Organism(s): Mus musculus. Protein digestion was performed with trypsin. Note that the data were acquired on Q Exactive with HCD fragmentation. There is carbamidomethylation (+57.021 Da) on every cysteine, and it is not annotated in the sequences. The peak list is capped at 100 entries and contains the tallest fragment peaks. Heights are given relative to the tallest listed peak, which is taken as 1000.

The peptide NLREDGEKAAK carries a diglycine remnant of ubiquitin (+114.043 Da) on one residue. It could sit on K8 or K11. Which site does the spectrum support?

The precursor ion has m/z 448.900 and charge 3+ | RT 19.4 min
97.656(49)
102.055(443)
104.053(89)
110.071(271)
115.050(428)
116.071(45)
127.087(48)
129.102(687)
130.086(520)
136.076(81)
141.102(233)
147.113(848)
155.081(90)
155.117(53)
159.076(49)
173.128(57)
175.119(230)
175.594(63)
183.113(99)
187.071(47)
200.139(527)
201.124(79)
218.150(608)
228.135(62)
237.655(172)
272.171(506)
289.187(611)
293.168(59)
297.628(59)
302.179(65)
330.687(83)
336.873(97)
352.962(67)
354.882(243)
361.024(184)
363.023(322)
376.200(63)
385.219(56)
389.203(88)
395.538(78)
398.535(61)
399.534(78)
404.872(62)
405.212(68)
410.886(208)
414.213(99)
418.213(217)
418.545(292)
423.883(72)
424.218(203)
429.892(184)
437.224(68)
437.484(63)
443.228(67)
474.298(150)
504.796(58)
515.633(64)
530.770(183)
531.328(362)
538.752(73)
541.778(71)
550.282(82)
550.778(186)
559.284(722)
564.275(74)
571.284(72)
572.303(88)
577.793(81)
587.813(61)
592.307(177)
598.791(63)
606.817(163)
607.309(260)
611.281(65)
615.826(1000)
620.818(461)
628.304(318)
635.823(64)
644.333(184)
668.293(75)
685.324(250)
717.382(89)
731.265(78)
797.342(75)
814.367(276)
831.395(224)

The signal assigned to y1+ at 147.113, y2+ at 218.150 and y3+ at 289.187 is compatible with K8 and not with K11. The modification is placed on K8, which gives NLREDGEK[GG]AAK.

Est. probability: 99%
Explained peaks: 102.055 Imm-E, 129.102 y1-H2O+, 130.086 y1-NH3+, 147.113 y1+, 159.076 internal-GE-CO, 187.071 internal-GE, 200.139 a2+, 201.124 y2-NH3+, 218.150 y2+, 228.135 b2+, 289.187 y3+, 330.687 y5++, 385.219 internal-K[GG]AA, 410.886 y10+++, 443.228 precursor-NH3+++, 531.328 y4+, 550.282 y9-H2O++, 559.284 y9++, 564.275 b9++, 606.817 y10-H2O++, 607.309 y10-NH3++, 611.281 b5-NH3+, 615.826 y10++, 628.304 b5+, 668.293 b6-NH3+, 685.324 b6+, 717.382 y6+, 797.342 b7-NH3+, 814.367 b7+